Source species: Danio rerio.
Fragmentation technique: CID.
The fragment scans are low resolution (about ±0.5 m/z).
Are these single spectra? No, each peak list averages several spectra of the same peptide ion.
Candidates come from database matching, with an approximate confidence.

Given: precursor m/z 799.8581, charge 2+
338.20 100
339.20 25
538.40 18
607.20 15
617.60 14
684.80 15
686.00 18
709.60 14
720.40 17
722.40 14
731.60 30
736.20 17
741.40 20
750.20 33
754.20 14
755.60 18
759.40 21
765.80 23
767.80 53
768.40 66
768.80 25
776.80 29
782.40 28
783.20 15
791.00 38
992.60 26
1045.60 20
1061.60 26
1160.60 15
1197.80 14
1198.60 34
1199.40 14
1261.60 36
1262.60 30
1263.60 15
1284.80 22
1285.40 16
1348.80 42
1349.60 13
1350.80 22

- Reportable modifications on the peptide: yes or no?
  Yes. The peptide carries the following: oxidation on M9.

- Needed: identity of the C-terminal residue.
  The residue is arginine (R).

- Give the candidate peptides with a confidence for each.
  HIGMVYSGM(+15.99)GPDYR
Certainty: 98%

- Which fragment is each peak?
  338.20 y2 | 538.40 b5 | 607.20 y5 | 731.60 y13²⁺ | 754.20 y6 | 791.00 parent-H2O²⁺ | 992.60 b9 | 1061.60 y9 | 1160.60 y10 | 1261.60 b12 | 1262.60 b12+i | 1348.80 y12

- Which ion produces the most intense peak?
  m/z 338.20 is y2: the last 2 residues (YR), charge 1+.

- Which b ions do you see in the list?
  b5, b9 and b12.

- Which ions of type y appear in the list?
  y2, y5, y6, y9, y10, y12 and y13.

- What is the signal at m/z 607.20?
  The peak at m/z 607.20 is assigned to y5, which represents the last 5 residues (GPDYR), charge 1+.